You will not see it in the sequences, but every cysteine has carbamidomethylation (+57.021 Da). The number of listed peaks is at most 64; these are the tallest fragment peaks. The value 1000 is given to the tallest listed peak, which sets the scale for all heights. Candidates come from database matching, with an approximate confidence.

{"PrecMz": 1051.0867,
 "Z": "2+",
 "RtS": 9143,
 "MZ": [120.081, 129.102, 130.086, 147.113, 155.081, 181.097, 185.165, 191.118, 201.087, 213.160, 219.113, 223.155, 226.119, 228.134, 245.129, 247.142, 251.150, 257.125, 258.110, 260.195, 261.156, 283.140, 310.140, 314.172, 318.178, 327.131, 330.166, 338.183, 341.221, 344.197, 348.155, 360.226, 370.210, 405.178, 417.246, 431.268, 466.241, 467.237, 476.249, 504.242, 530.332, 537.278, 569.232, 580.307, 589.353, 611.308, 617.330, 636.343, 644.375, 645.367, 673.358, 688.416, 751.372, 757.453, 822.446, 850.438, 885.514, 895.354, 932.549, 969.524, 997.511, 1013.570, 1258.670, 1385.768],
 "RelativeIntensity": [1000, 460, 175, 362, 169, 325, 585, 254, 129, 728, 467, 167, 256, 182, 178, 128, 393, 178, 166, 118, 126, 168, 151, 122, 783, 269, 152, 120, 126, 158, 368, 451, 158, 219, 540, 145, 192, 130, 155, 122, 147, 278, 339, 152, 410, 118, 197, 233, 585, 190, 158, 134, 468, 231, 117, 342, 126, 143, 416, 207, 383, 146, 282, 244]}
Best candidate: LVFAEGVSATIQQINIVGNK - 99%
Mods: none | Precursor mass error: +0.4 ppm | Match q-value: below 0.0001 | Stretches of unproven order: L1-V2, E5-G6, S8-I11
Fragment ions: 147.113 is y1; 261.156 is y2; 318.178 is y3; 417.246 is y4; 530.332 is y5; 644.375 is y6; 757.453 is y7; 885.514 is y8; 1013.570 is y9; 1385.768 is y13; 213.160 is b2; 360.226 is b3; 431.268 is b4; 617.330 is b6; 129.102 is y1-H2O; 130.086 is y1-NH3; 185.165 is a2; 258.110 is internal AEG; 341.221 is internal INI; 348.155 is internal FAE; 370.210 is internal IQQ; 405.178 is internal FAEG; 120.081 is imm. F
Probable co-eluting peptide: HLSGAAVDVFPTEPGANNDPNDPFVSELIK, 3+, precursor 1050.85. Ions: 251.150 is b2; 260.195 is y2; 338.183 is b3; 466.241 is b5; 537.278 is b6; 589.353 is y5; 636.343 is b7; 751.372 is b8; 850.438 is b9; 932.549 is y8; 997.511 is b10; 1258.670 is y11

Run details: Species in the dataset: Candida albicans and Proteus mirabilis HI4320. Experimental condition: strain: HI4320; medium: KBM cell culture medium; treatment: none (unconditioned medium); time: 5 h. The peptides come from proteins digested with trypsin. Instrument used: Q Exactive HF.